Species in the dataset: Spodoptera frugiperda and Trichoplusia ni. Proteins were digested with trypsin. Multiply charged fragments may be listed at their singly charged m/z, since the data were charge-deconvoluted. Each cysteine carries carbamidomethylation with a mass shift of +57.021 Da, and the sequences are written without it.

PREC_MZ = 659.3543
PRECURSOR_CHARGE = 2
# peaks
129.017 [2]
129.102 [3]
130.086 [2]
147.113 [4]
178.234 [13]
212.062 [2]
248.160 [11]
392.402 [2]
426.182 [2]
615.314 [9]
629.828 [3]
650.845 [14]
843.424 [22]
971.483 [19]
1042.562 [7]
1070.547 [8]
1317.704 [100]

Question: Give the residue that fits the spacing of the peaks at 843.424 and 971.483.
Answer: The distance between the peaks is 128.059, which fits the residue mass of glutamine (Q), 128.059.

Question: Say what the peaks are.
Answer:
mz,ion
147.113,y1
248.160,y2
615.314,b5
843.424,b7
971.483,b8
1070.547,b9
129.102,y1-18
130.086,y1-17
650.845,prec-17^2+
1317.704,prec

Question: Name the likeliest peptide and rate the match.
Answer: IRTEDVEQVTK, probability 99%

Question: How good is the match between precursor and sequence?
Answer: Compared with the calculated m/z (659.3541), the error amounts to +0.3 ppm.

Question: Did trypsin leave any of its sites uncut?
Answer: 1, after R2.